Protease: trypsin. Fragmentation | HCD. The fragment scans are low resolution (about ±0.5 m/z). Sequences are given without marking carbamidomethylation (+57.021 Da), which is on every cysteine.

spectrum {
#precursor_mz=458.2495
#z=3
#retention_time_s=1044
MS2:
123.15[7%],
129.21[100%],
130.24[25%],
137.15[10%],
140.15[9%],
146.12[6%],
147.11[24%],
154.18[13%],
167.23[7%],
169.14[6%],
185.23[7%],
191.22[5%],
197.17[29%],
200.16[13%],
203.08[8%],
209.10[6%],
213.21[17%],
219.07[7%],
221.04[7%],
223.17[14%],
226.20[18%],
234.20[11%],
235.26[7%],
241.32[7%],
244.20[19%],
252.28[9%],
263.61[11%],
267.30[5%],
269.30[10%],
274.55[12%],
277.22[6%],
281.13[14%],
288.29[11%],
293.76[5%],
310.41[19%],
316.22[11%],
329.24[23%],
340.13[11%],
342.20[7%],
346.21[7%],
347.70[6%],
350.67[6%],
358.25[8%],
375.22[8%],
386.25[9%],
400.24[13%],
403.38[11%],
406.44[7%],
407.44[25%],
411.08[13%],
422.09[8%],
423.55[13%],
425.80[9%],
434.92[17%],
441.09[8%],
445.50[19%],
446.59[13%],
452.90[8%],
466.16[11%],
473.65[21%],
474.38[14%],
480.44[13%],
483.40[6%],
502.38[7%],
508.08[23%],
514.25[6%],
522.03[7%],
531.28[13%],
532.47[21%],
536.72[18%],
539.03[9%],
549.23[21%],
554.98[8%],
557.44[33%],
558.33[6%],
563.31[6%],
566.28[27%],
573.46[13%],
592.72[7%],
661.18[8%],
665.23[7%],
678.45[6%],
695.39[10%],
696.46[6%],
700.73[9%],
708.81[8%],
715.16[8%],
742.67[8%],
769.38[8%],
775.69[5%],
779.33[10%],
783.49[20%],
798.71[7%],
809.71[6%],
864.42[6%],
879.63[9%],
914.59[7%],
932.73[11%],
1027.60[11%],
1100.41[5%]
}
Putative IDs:
#1 LKANHNYSVQAK, near certain
PTMs: none
Theoretical neutral mass: 1371.7259 Da
Precursor mass error: +0.6 ppm
Intensity explained: 22%
Backbone bonds with an ion: 7 of 11
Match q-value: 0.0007
Organism: Deinococcus radiodurans
Order not fixed by the main ion series: L1-K2, A3-H5, Q10-A11
Assignments: y1 at 147.11 | y3 at 346.21 | y4 at 445.50 | y5 at 532.47 | y6 at 695.39 | y7 at 809.71 | y10^2 at 566.28 | b6 at 678.45 | b9 at 1027.60 | y1-H2O at 129.21 | y10-H2O^2 at 557.44